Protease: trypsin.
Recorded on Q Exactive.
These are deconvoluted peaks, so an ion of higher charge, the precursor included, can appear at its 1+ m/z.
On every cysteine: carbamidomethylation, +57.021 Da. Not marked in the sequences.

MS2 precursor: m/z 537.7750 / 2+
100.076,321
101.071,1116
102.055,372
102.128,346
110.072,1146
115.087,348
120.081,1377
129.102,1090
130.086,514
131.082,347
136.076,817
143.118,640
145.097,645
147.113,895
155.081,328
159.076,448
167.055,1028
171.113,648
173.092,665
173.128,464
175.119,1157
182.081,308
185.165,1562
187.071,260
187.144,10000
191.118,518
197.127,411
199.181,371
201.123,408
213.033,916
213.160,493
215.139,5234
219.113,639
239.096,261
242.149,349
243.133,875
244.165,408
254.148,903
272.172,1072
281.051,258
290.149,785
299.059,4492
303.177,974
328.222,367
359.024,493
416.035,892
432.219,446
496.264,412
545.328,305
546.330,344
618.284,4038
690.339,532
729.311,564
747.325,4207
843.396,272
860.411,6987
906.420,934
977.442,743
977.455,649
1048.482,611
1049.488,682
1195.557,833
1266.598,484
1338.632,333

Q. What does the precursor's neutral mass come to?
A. First m/z − 1.00728, then × 2: 1073.535 Da.

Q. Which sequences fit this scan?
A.
* TLLEGEEQR - almost certain, 99%

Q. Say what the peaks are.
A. 101.071 Q immonium, 102.055 E immonium, 159.076 int. EG-CO, 175.119 y1, 187.071 int. EG, 187.144 a2, 197.127 b2-H2O, 215.139 b2, 243.133 int. LE, 303.177 y2, 328.222 b3, 432.219 y3, 618.284 y5, 729.311 y6-H2O, 747.325 y6, 860.411 y7

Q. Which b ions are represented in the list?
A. b2 and b3.

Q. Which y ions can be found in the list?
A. y1, y2, y3, y5, y6 and y7.